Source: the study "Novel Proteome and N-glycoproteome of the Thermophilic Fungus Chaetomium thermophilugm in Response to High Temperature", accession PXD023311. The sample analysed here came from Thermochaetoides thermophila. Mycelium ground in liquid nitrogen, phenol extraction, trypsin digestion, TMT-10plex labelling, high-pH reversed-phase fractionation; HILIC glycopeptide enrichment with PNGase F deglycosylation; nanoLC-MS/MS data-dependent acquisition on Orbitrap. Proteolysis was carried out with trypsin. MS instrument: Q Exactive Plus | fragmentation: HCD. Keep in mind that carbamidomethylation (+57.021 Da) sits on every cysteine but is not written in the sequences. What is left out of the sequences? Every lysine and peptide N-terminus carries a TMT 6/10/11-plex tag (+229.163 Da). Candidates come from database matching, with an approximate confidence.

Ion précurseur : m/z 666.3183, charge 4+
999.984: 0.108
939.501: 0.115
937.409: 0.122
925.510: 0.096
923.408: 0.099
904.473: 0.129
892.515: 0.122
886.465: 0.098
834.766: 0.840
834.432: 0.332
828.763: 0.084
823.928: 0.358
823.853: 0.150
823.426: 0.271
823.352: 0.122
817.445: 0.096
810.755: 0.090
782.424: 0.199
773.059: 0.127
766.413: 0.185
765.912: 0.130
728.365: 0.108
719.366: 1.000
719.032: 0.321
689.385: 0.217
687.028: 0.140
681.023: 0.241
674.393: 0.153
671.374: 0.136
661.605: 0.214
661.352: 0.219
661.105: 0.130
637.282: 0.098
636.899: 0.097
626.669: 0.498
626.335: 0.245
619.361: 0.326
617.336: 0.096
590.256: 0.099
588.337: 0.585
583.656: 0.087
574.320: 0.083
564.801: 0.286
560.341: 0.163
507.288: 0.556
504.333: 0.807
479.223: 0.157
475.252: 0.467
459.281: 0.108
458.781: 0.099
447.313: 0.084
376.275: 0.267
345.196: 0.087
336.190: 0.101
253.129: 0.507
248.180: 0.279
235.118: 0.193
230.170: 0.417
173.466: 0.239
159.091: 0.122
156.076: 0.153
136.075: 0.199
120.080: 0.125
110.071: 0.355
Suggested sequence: GMGITQSLGWEHYEVHEPEPH - secure
PTMs: only the fixed ones
Elemental formula: C116[13C]4H173N30[15N]O36S
Theoretical neutral mass: 2661.2485 Da
Explained intensity: 31%
Cleavages seen: 10 of 20
Protein's organism: Chaetomium thermophilum
Observed mass: 2661.244 Da
Order taken from the database: G1-G3, G9-E11, H12-E17, P18-E19
Fragment ions: 588.337: b4; 253.129: y2; 475.252: b3; 230.170: whole tag; 110.071: immonium H; 689.385: b5; 136.075: immonium Y; 235.118: y2-H2O; 560.341: a4; 479.223: y4; 156.076: y1; 823.853: y13 2+ isotope; 671.374: b5-H2O; 904.473: b7; 159.091: immonium W; 823.352: y13 2+; 923.408: y15 2+; 590.256: y5-H2O; 886.465: b7-H2O; 637.282: y10 2+; 817.445: b6